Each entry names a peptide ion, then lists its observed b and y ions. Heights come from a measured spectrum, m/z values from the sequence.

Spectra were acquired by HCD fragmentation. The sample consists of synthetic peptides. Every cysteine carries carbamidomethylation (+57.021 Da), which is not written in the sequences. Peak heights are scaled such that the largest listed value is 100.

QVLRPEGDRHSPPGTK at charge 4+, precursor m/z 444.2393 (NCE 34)
147.113(72) [y1]
201.621(4) [y4++]
228.134(8) [b2]
248.160(24) [y2]
249.163(4) [b4++]
250.147(10) [y5++]
305.182(19) [y3]
402.235(55) [y4]
426.546(9) [y12+++]
440.243(72) [y8++]
458.241(4) [b12+++]
478.580(53) [y13+++]
499.287(56) [y5]
516.274(100) [y14+++]
526.268(20) [y10++]
543.281(13) [b15+++]
549.297(31) [y15+++]
590.789(9) [y11++]
594.815(4) [b10++]
639.315(31) [y12++]
686.858(10) [b12++]
895.463(5) [b8]

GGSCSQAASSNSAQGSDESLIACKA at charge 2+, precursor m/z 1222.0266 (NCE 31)
218.150(32) [y2]
378.181(53) [y3]
449.218(100) [y4]
562.302(31) [y5]
577.203(9) [b6]
648.241(20) [b7]
675.386(19) [y6]
719.278(26) [b8]
762.418(24) [y7]
891.460(14) [y8]
1006.487(8) [y9]
1093.519(16) [y10]
1150.541(45) [y11]
1278.599(9) [y12]
1293.512(10) [b14]
1349.637(20) [y13]
1436.669(18) [y14]
1637.744(12) [y16]
1724.776(29) [y17]
1795.813(23) [y18]
1866.850(16) [y19]

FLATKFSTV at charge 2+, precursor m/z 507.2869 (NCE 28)
118.086(5) [y1]
219.134(4) [y2]
261.160(37) [b2]
306.166(1) [y3]
332.197(4) [b3]
377.211(2) [y7++]
433.245(1) [b4]
433.753(1) [y8++]
453.234(2) [y4]
561.340(2) [b5]
581.329(9) [y5]
682.377(20) [y6]
708.408(2) [b6]
753.414(100) [y7]
795.440(2) [b7]
866.498(11) [y8]
896.488(3) [b8]

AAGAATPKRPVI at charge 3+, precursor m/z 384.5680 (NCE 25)
132.102(1) [y1]
143.081(13) [b2]
200.103(7) [b3]
271.140(1) [b4]
306.713(1) [y5++]
328.223(1) [y3]
355.240(7) [y6++]
405.763(6) [y7++]
441.282(4) [y8++]
476.801(5) [y9++]
505.311(100) [y10++]
540.830(46) [y11++]
612.419(1) [y5]
709.472(23) [y6]
810.520(3) [y7]
881.557(2) [y8]

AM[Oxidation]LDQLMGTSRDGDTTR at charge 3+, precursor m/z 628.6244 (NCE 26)
175.119(1) [y1]
219.080(25) [b2]
332.164(4) [b3]
377.214(5) [y3]
447.191(2) [b4]
454.215(1) [y8++]
504.739(1) [y9++]
533.250(12) [y10++]
549.263(3) [y5]
598.770(18) [y11++]
655.312(14) [y12++]
688.333(2) [b6]
719.341(22) [y13++]
776.855(48) [y14++]
833.397(100) [y15++]
906.914(1) [y16++]

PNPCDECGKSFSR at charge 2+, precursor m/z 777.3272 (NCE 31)
175.119(2) [y1]
212.103(19) [b2]
262.151(2) [y2]
309.156(1) [b3]
409.219(2) [y3]
469.186(1) [b4]
485.724(1) [y8++]
496.251(7) [y4]
543.238(1) [y9++]
584.213(1) [b5]
623.253(8) [y10++]
624.346(1) [y5]
671.779(100) [y11++]
681.368(4) [y6]
713.256(1) [b6]
728.801(12) [y12++]
841.398(6) [y7]
970.441(7) [y8]
1058.403(1) [b9]
1085.468(8) [y9]
1245.499(5) [y10]
1342.551(26) [y11]
1456.594(1) [y12]

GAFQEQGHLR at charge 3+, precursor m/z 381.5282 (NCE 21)
129.066(19) [b2]
175.119(4) [y1]
213.135(1) [y3++]
241.645(1) [y4++]
276.134(20) [b3]
288.203(4) [y2]
305.675(3) [y5++]
370.196(15) [y6++]
434.225(33) [y7++]
482.283(9) [y4]
507.759(100) [y8++]
533.235(1) [b5]
543.278(1) [y9++]
610.342(8) [y5]
739.385(19) [y6]
867.443(1) [y7]

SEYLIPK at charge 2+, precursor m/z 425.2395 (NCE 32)
147.113(9) [y1]
217.082(24) [b2]
244.166(100) [y2]
317.202(1) [y5++]
357.250(11) [y3]
380.145(10) [b3]
470.334(5) [y4]
493.229(2) [b4]
633.397(12) [y5]
762.440(1) [y6]